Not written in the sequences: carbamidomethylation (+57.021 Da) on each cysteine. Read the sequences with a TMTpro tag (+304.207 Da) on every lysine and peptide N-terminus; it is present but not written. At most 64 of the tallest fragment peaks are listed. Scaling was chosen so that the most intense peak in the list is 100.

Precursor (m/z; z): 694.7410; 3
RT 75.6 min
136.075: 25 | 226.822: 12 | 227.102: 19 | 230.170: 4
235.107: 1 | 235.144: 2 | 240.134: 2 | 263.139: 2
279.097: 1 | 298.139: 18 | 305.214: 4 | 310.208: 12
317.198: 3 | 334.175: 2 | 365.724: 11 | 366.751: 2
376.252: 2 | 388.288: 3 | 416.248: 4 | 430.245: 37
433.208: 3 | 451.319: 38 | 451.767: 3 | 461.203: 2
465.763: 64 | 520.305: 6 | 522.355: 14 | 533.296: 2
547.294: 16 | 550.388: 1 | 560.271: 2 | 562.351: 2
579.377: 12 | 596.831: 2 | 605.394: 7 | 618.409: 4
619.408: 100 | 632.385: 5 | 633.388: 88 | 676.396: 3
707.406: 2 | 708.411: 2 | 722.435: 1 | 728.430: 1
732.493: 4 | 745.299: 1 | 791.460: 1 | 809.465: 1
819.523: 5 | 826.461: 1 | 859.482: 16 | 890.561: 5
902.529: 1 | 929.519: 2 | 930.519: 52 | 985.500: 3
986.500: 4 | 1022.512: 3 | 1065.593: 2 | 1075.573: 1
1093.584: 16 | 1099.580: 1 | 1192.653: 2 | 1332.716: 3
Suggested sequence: ASGLPEAYVASLPAK
Confidence: very high, 99%
Modifications: only the fixed ones
Error: -0.3 ppm
Intensity explained: 67%
Bond coverage: 12 of 14
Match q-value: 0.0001
From protein: Gamma-glutamylcyclotransferase (Bd1350, Q6MNB0)
Location: 158-172
Taxon: Bdellovibrio bacteriovorus
Precursor neutral mass: 2081.201 Da
Order taken from the database: S2-G3, P5-E6
Annotated peaks: {"136.075": "imm Y", "227.102": "internal PE", "235.107": "internal AY", "235.144": "internal YV-CO", "263.139": "internal YV", "298.139": "internal PEA", "305.214": "intact tag", "310.208": "y3++", "334.175": "internal AYV", "366.751": "y4++", "376.252": "b1", "451.319": "y1", "461.203": "internal PEAY", "520.305": "b3", "522.355": "y2", "560.271": "internal PEAYV", "605.394": "a4", "619.408": "y3", "633.388": "b4", "732.493": "y4", "819.523": "y5", "859.482": "b6", "890.561": "y6", "902.529": "a7", "930.519": "b7", "1065.593": "a8", "1075.573": "b8-H2O", "1093.584": "b8", "1192.653": "b9", "1332.716": "b11-H2O"}
Likely interfering peptide: MISAYDIATSGDVK/3 at m/z 693.71, with y2 550.388, b4 707.406, y4 722.435, y5 809.465, b6 985.500

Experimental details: Organism of origin: Bdellovibrio bacteriovorus HD100. Proteins were proteolysed with trypsin. Mass spectrometer used: Orbitrap Fusion Lumos.